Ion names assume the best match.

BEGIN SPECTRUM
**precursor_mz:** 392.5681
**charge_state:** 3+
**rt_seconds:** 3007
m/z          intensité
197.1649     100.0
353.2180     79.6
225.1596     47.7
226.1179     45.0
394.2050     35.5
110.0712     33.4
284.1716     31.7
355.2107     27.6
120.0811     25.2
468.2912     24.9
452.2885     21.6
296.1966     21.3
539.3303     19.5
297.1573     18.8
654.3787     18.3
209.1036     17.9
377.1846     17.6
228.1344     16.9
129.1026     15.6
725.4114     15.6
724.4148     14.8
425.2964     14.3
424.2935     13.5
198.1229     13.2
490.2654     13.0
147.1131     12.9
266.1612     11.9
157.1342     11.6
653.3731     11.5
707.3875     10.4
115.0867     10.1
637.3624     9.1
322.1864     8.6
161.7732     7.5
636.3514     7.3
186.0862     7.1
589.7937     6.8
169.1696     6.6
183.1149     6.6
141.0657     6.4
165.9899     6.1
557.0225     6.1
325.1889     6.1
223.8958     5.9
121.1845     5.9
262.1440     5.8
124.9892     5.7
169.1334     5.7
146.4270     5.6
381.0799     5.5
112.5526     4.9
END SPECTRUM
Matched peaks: y1 +K (147.1131); y2 +H (284.1716); y3 +A (355.2107); y4 +L (468.2912); y5 +A (539.3303); y6 +N (653.3731); y7 +A (724.4148); b2 +[+26.0157]-VV (225.1596); b3 +A (296.1966); b4 +G (353.2180); b5 +V (452.2885); b7 +AN (637.3624); y1-H2O (129.1026); y2-H2O (266.1612); y6-NH3 (636.3514); y7-NH3 (707.3875); a2 (197.1649); a5 (424.2935); AN internal (186.0862); AH internal (209.1036); VAG internal (228.1344); LAH internal (322.1864); imm. H (110.0712)
Putative peptide: [+26.0157]-VVAGVANALAHK [90%]
Share of listed intensity explained: 63%; Bond coverage: 10 of 11; Order not fixed by the main ion series: V1-V2

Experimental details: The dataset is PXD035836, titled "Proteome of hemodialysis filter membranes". Taxon: Homo sapiens. Experimental condition: material: hemodialysis membrane eluate; clinical group: end stage renal disease; treatment: hemodialysis; extract: chaotropic buffer elution; time: day 9; method: Orbitrap Exploris 480 with FAIMS. Digested with trypsin. The peptide ions were fragmented by HCD.